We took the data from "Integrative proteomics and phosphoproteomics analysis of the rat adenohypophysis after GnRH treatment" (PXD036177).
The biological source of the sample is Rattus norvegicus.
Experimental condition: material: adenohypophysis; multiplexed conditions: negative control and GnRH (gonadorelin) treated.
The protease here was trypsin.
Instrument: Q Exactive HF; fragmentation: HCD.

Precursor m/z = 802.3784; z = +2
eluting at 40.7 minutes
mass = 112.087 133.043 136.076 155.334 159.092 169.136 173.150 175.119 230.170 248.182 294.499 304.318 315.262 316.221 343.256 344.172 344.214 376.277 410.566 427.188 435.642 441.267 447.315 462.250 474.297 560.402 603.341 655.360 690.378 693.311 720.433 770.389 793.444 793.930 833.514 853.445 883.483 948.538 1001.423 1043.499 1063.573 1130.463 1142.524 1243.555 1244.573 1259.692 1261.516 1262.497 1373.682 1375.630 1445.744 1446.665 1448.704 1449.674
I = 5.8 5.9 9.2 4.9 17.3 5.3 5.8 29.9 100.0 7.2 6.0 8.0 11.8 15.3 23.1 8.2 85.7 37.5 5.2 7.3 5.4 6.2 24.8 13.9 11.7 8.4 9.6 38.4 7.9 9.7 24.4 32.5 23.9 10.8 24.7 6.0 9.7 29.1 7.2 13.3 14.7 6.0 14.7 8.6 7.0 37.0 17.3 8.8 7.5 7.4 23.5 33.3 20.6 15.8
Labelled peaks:
175.119,y1
462.250,y3
1001.423,y7
1130.463,y8
1261.516,y9
343.256,b1
474.297,b2
603.341,b3
690.378,b4
853.445,b5
1142.524,b7
1243.555,b8
344.172,y2-NH3
315.262,a1
112.087,imm. R-NH3
133.043,imm. C(cam)
136.076,imm. Y
159.092,imm. W
230.170,whole tag
Ranking:
  [TMT6plex]-LMESYC[Carbamidomethyl]ETWR: firm
Theoretical neutral mass: 1602.7373 Da; Mass error: +3.1 ppm; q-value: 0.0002; Observed mass: 1602.742 Da